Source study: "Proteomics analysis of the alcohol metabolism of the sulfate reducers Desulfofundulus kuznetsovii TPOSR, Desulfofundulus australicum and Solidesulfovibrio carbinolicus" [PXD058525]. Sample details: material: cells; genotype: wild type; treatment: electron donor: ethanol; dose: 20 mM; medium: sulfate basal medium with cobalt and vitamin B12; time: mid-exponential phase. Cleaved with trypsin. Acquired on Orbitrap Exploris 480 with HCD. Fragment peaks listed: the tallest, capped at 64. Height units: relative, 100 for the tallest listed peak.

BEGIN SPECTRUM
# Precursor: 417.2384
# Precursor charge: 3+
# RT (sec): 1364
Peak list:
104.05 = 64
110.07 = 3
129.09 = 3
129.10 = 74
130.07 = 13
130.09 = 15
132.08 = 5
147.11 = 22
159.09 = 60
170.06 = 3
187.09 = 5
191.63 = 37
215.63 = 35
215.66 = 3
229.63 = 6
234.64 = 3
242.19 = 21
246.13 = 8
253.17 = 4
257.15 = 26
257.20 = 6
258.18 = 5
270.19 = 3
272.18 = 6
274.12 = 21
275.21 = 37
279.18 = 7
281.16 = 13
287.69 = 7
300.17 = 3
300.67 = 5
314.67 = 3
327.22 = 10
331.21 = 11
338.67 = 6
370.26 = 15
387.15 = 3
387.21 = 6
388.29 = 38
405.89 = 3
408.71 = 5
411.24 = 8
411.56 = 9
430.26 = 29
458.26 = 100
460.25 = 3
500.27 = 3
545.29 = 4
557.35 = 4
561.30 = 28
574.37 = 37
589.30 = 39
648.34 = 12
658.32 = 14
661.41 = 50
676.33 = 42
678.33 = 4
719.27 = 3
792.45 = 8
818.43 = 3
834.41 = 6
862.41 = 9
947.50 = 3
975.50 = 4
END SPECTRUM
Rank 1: LRGMMSWLKK
P(correct): 99%
Modifications: none; Elemental formula: C56H96N16O12S2; Monoisotopic mass: 1248.6835 Da; Error: +7.9 ppm; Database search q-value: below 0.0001; Stretches of unproven order: L1-R2
Ion assignments:
  147.11 y1
  275.21 y2
  388.29 y3
  574.37 y4
  287.69 y4 2+
  661.41 y5
  331.21 y5 2+
  792.45 y6
  270.19 b2
  327.22 b3
  458.26 b4
  229.63 b4 2+
  589.30 b5
  676.33 b6
  338.67 b6 2+
  862.41 b7
  975.50 b8
  129.10 y1-H2O
  130.09 y1-NH3
  257.20 y2-H2O
  258.18 y2-NH3
  557.35 y4-NH3
  279.18 y4-NH3 2+
  253.17 b2-NH3
  658.32 b6-H2O
  430.26 a4
  561.30 a5
  648.34 a6
  834.41 a7
  947.50 a8
  411.24 precursor-H2O 3+
  411.56 precursor-NH3 3+
  242.19 internal LK
  246.13 internal SW-CO
  272.18 internal WL-CO
  274.12 internal SW
  300.17 internal WL
  387.21 internal SWL
  104.05 imm M
  159.09 imm W